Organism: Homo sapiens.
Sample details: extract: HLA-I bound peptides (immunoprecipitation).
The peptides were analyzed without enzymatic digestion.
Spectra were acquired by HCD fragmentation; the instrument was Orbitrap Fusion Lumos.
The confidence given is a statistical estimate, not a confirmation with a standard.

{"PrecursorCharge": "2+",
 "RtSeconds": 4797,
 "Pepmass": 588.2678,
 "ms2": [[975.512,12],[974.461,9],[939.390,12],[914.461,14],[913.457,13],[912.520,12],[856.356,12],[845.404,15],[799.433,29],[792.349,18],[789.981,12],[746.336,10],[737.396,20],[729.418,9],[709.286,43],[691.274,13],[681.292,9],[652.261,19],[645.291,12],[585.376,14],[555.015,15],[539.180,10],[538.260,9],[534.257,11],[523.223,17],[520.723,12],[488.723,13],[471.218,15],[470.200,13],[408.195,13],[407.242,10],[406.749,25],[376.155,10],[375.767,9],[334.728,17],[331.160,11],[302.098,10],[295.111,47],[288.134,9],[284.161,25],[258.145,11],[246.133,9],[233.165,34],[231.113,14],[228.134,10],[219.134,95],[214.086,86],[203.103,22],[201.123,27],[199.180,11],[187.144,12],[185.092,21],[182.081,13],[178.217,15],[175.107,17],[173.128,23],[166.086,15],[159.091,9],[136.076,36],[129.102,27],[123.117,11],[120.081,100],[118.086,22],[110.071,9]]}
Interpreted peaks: 120.08: Imm-F; 219.13: y2; 295.11: b2; 709.29: b6; 201.12: y2-18; 118.09: y1; 652.26: b5; 523.22: b4; 231.11: b2-64; 691.27: b6-18; 408.20: b3; 645.29: b6-64; 939.39: b8-18; 856.36: b7; 376.16: int(M(ox)LD); 302.10: int(DEG); 681.29: a6
Rank 1: FM(ox)LDEGFTTV - 0.99
Mods: oxidation on M2 | Formula: C53H78N10O18S | Protein match: 2'-5'-oligoadenylate synthase-like protein (OASL, Q15646) | Residues: 254-263 | Protein's organism: Homo sapiens | Stretches of unproven order: F1-M2